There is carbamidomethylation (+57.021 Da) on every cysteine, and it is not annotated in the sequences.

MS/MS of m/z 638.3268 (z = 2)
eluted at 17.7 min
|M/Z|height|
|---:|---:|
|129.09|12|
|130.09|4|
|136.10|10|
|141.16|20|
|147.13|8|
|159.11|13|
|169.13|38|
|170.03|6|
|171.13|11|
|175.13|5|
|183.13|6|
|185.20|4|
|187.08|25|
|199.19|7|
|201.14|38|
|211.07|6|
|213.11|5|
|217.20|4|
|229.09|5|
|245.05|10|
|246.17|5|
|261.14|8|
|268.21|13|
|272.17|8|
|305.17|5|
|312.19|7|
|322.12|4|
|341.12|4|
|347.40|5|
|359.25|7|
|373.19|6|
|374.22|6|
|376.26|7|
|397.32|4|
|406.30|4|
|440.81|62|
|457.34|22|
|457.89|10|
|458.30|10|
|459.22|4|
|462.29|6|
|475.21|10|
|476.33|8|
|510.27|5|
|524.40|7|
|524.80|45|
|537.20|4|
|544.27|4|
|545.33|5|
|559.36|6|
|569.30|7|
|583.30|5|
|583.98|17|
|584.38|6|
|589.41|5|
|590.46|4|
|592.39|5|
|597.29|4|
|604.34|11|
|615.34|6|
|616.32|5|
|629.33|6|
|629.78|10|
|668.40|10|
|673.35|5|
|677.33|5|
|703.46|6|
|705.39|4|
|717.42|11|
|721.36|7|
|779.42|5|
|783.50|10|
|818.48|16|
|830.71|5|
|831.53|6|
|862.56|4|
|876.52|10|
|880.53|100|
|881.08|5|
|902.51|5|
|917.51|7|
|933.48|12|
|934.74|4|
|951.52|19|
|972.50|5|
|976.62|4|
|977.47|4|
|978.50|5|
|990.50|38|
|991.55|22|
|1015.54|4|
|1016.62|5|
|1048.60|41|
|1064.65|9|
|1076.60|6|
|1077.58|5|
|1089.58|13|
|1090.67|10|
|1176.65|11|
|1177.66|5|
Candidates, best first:
1. VSVGDTIEVDNK (prob. 99%)
Modifications: none
Theoretical neutral mass: 1274.6354 Da
Precursor error: +2.8 ppm
Matched intensity: 31%
Backbone bonds with an ion: 11 of 11
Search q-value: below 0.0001
Source protein: Peptidyl-prolyl cis-trans isomerase (Nmar_1730, A9A2U9)
Organism: Nitrosopumilus maritimus
Order not fixed by the main ion series: none
Matched peaks:
| m/z | ion |
|---|---|
| 147.13 | y_1 |
| 261.14 | y_2 |
| 376.26 | y_3 |
| 475.21 | y_4 |
| 604.34 | y_5 |
| 717.42 | y_6 |
| 818.48 | y_7 |
| 933.48 | y_8 |
| 990.50 | y_9 |
| 1089.58 | y_10 |
| 545.33 | y_10^2+ |
| 1176.65 | y_11 |
| 187.08 | b_2 |
| 559.36 | b_6 |
| 1015.54 | b_10 |
| 129.09 | y_1-H2O |
| 457.34 | y_4-H2O |
| 972.50 | y_9-H2O |
| 169.13 | b_2-H2O |
| 268.21 | b_3-H2O |
| 783.50 | b_8-H2O |
| 159.11 | a_2 |
| 991.55 | y_9 iso1 |
| 1090.67 | y_10 iso1 |
| 1177.66 | y_11 iso1 |

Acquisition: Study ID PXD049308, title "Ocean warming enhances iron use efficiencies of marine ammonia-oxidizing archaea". Material from Nitrosopumilus maritimus SCM1 was analysed. Digestion protease: trypsin. Acquired on Orbitrap Fusion. Fragments were measured at unit resolution, so match them within 0.5 m/z.